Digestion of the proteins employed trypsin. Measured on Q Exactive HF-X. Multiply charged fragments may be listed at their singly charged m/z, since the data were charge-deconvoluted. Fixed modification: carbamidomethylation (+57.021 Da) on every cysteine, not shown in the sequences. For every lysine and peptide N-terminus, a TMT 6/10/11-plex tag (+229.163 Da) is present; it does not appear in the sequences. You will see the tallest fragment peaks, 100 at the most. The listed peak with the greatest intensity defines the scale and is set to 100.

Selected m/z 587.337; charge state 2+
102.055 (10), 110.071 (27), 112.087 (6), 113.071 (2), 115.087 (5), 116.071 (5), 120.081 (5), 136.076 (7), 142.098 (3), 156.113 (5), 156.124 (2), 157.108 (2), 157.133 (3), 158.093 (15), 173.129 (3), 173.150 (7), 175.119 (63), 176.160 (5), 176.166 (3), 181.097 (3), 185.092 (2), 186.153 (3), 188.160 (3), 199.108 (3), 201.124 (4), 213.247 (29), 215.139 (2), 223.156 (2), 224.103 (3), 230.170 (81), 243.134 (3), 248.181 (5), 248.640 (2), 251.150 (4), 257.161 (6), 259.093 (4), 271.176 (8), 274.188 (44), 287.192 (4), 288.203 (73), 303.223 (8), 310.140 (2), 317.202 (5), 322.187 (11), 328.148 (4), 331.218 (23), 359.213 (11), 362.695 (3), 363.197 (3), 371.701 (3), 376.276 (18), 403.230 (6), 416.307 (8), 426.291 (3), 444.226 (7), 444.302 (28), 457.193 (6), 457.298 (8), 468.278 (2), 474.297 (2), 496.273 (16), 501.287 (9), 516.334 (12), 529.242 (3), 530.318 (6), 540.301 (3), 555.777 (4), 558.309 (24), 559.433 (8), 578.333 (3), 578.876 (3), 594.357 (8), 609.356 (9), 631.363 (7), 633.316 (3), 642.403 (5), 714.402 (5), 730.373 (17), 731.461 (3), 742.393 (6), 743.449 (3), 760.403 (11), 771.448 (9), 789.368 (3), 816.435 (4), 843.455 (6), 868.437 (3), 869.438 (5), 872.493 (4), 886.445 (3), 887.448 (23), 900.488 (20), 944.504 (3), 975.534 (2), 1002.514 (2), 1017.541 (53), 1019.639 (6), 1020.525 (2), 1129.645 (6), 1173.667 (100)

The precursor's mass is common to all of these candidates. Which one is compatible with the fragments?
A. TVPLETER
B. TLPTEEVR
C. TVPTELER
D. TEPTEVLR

B
For the b and y ions, the match counts are 3 for A, 11 for B, 3 for C and 5 for D.

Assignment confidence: 0.99
Fragment matches:
  175.119 y1
  274.188 y2
  403.230 y3
  633.316 y5
  730.373 y6
  843.455 y7
  331.218 b1
  444.302 b2
  642.403 b4
  771.448 b5
  900.488 b6
  157.108 y1-18
  158.093 y1-17
  257.161 y2-17
  426.291 b2-18
  303.223 a1
  416.307 a2
  743.449 a5
  872.493 a6
  578.333 precursor-18^2
  1173.667 precursor
  310.140 int(PTE-18)
  328.148 int(PTE)
  457.193 int(PTEE)
  102.055 E immonium
  112.087 R-17 immonium
  230.170 whole tag